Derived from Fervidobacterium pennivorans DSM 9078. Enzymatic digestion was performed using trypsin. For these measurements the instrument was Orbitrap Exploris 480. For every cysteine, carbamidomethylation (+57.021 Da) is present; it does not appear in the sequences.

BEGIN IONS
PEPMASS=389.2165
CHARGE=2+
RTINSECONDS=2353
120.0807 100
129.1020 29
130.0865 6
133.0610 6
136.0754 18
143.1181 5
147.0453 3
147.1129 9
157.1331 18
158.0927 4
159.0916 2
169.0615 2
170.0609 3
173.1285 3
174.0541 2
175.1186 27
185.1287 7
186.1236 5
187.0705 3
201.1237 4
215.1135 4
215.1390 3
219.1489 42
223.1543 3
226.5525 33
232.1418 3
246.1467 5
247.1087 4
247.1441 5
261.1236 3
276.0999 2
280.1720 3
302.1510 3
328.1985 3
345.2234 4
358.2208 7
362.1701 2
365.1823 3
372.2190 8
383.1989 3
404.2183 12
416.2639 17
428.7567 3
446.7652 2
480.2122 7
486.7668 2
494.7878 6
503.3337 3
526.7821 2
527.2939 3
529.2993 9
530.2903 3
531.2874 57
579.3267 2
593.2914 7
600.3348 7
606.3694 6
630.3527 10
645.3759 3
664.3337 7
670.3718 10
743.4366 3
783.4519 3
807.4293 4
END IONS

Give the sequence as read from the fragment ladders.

The precursor m/z of 389.2165 at charge 2+ translates to a neutral mass of 776.418 Da.

y-ion ladder, read starting at the C-terminus, from H2O plus a proton (19.018):
y1 175.1186: +156.1008 = R
y2 232.1418: +57.0232 = G
y3 345.2234: +113.0816 = L/I
y4 416.2639: +71.0405 = A
y5 531.2874: +115.0235 = D
y6 630.3527: +99.0653 = V
Subtract the last y ion from the whole peptide (MH+): 147.07 = F

For the b series, read from the N-terminus and start from a proton (1.007):
b2 247.1441: +246.1368 = perhaps F + V (order unknown)
b3 362.1701: +115.0260 = D

With a calculated mass of 776.418 Da, FVDALGR is the matched peptide. The mass differences alone cannot distinguish L from I.

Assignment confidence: 0.99
Marked peaks:
- 175.1186: y1
- 232.1418: y2
- 345.2234: y3
- 416.2639: y4
- 531.2874: y5
- 630.3527: y6
- 247.1441: b2
- 362.1701: b3
- 158.0927: y1-NH3
- 215.1135: y2-NH3
- 328.1985: y3-NH3
- 219.1489: a2
- 157.1331: int. AL-CO
- 185.1287: int. AL
- 187.0705: int. DA
- 120.0807: imm F